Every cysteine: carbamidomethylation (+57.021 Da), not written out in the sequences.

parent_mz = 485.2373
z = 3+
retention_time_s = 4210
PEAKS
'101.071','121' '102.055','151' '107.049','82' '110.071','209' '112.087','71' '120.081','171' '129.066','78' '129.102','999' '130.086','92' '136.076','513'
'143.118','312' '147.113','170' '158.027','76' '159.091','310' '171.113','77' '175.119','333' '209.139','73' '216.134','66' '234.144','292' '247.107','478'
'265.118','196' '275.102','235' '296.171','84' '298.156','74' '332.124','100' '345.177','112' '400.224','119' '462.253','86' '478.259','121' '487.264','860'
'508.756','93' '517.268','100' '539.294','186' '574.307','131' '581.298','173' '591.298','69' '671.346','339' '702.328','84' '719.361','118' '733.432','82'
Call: EYGAWKQQ[Deamidated]VESK
Match confidence: near certain, 98%
PTMs: deamidation on Q8; Molecular formula: C65H96N16O22; Calculated mass: 1452.6885 Da; Bonds covered: 7 of 11; From protein: Galectin-10 (CLC, Q05315); Residues: 68-79; Species: Homo sapiens; Observed mass: 1452.690 Da; Order not fixed by the main ion series: E1-Y2, G3-A4, W5-K6, V9-E10
Interpreted peaks: 147.113 (y1), 234.144 (y2), 462.253 (y4), 591.298 (y5), 719.361 (y6), 517.268 (y8 2+), 581.298 (y10 2+), 129.102 (y1-H2O), 130.086 (y1-NH3), 216.134 (y2-H2O), 345.177 (y3-H2O), 702.328 (y6-NH3), 508.756 (y8-NH3 2+), 275.102 (b2-H2O), 332.124 (b3-H2O), 102.055 (a1), 265.118 (a2), 101.071 (immonium Q), 136.076 (immonium Y), 159.091 (immonium W)

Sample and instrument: Organism(s): Homo sapiens. Recorded for this sample: strain: primary erythroid progenitor (CFU-E) cells; material: whole cell lysate; clinical group: healthy donor; treatment: unstimulated, growth factor deprived; method: label-free LC-MS/MS, Q Exactive. The digestion used trypsin. Fragmented using HCD.